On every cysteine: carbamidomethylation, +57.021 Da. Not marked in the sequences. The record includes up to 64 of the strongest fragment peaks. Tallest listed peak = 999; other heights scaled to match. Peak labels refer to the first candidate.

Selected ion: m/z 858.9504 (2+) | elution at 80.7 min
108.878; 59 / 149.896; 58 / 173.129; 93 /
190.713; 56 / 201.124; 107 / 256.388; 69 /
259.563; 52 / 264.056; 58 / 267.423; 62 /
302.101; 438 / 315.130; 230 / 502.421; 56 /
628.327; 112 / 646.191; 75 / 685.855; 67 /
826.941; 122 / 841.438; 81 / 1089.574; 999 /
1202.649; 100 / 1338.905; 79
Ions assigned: y10 1089.574 | y11 1202.649 | b2 201.124 | b6 628.327 | a2 173.129 | int. GEQ 315.130
Candidates:
  SLGEQLPMQVSSATIR 60%
  another sequence or form 40%
Measured neutral mass: 1715.886 Da

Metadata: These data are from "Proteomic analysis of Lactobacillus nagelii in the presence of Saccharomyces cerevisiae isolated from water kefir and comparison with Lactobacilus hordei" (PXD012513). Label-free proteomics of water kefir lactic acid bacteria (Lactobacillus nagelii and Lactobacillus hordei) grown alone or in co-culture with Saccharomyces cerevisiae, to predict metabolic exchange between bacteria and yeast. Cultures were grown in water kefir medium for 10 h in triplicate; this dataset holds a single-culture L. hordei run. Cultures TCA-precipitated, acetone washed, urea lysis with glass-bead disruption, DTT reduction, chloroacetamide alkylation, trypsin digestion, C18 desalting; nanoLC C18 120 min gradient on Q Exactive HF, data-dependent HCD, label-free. Recorded for this sample: organism: Liquorilactobacillus hordei; strain: TMW 1.1822; material: whole culture cells; treatment: none (single culture); time: 10 hour; medium: water kefir medium. The protease here was trypsin. How were the spectra acquired? On Q Exactive HF, using HCD.